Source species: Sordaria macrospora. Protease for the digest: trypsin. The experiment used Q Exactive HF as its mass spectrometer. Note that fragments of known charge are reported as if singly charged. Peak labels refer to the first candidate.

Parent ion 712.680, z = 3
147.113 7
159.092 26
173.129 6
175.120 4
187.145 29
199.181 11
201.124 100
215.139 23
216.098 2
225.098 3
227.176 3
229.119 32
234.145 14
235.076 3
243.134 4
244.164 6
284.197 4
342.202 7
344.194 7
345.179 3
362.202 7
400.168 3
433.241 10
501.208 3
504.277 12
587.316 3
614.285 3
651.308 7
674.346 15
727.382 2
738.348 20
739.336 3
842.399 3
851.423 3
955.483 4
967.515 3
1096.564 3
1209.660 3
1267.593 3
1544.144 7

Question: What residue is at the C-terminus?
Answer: It is lysine (K).

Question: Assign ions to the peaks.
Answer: 147.113 [y1+ +K], 234.145 [y2+ +S], 362.202 [y3+ +Q], 433.241 [y4+ +A], 504.277 [y5+ +A], 651.308 [y6+ +M(+15.99)], 738.348 [y7+ +S], 851.423 [y8+ +L], 229.119 [b2+ +DI], 342.202 [b3+ +I], 842.399 [b7+], 955.483 [b8+ +L], 344.194 [y3-H2O+], 345.179 [y3-NH3+], 587.316 [y6-CH4SO+], 674.346 [y7-CH4SO+], 1267.593 [b11-H2O+], 201.124 [a2+], 199.181 [int II-CO], 215.139 [int EL-CO], 216.098 [int QS], 225.098 [int SH], 227.176 [int II], 235.076 [int SM(+15.99)], 243.134 [int EL], 501.208 [int FSHE]

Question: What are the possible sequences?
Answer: DIIFSHELQDSLSM(+15.99)AAQSK [99%]

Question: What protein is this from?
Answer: Band 7 domain-containing protein (SMACR_08263, A0A8S8ZQP6), residues 237 to 255.

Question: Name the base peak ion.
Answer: At m/z 201.124 the ion is a2+, which denotes the first 2 residues (DI), charge 1+, minus CO.

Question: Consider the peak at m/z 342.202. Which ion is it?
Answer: The ion observed at m/z 342.202 is b3+. It represents the first 3 residues (DII), charge 1+.